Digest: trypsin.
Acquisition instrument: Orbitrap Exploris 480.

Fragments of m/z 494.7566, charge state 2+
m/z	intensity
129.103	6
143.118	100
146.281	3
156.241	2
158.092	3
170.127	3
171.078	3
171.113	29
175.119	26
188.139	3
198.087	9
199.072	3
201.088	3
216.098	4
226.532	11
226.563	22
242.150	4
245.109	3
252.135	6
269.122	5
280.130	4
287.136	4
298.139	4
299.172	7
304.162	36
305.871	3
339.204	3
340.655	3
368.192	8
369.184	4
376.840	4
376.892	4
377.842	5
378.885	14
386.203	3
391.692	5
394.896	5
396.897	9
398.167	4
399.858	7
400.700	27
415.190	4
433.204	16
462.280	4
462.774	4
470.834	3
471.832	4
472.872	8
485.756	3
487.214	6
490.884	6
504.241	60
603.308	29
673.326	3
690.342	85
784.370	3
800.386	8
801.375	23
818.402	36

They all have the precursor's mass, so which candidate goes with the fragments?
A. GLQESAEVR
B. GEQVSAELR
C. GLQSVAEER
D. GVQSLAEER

Option: C; peptide: GLQSVAEER.

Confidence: near certain
Peaks accounted for:
a2: 143.118
y1-NH3: 158.092
b2: 171.113
y1: 175.119
internal QS-H2O: 198.087
internal AE: 201.088
internal QS: 216.098
internal LQ: 242.150
y2-NH3: 287.136
b3: 299.172
y2: 304.162
b4-H2O: 368.192
b4: 386.203
y7-H2O++: 400.700
y3-H2O: 415.190
y3: 433.204
precursor-H2O++: 485.756
y4-NH3: 487.214
y4: 504.241
y5: 603.308
y6: 690.342
y7-H2O: 800.386
y7-NH3: 801.375
y7: 818.402